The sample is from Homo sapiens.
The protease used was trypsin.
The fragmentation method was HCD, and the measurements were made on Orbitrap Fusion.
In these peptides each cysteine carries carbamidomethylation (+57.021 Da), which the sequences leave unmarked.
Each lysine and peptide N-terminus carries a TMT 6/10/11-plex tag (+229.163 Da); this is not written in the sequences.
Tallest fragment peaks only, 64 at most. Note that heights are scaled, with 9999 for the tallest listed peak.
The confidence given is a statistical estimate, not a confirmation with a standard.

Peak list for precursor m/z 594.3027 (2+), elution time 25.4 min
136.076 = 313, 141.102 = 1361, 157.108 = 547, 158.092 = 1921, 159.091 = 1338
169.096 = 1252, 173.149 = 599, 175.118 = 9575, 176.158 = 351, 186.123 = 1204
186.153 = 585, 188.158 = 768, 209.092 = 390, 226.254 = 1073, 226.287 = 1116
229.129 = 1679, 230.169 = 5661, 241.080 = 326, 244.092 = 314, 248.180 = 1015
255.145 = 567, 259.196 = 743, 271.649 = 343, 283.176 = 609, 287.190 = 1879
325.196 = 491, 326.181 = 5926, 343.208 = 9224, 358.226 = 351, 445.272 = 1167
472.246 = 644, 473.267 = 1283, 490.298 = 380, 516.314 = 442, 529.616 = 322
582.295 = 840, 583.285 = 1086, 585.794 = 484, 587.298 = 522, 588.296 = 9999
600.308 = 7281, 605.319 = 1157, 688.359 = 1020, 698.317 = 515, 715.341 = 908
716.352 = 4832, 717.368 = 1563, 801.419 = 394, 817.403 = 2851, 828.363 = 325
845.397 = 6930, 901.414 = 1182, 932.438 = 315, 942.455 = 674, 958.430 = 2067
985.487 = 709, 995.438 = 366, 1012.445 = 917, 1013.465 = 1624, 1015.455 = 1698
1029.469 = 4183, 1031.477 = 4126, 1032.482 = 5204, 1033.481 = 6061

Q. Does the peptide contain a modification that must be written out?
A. No.

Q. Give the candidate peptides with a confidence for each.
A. GWDQEPAR (99%)

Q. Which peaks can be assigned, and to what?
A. b3 = 588.30 | y1 = 175.12 | y3 = 343.21 | y5 = 600.31 | b5 = 845.40 | y3-NH3 = 326.18 | intact tag = 230.17 | b4 = 716.35 | a5 = 817.40 | y1-NH3 = 158.09 | b1 = 287.19 | y2-NH3 = 229.13 | internal-PA-CO = 141.10 | immonium W = 159.09 | b2 = 473.27 | internal-PA = 169.10 | y7 = 901.41 | a2 = 445.27 | y5-NH3 = 583.29 | a4 = 688.36 | y6 = 715.34 | y5-H2O = 582.30 | a1 = 259.20 | b6 = 942.46 | y4 = 472.25 | y1-H2O = 157.11 | y6-NH3 = 698.32 | y3-H2O = 325.20 | parent-NH3(2+) = 585.79 | b5-NH3 = 828.36 | internal-DQ = 244.09

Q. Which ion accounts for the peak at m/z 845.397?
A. The identity of the m/z 845.397 peak is b5: the first 5 residues (GWDQE), charge 1+.

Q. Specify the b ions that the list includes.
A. b1, b2, b3, b4, b5 and b6.

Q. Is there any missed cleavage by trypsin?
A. The peptide contains none.

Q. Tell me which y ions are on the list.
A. y1, y3, y4, y5, y6 and y7.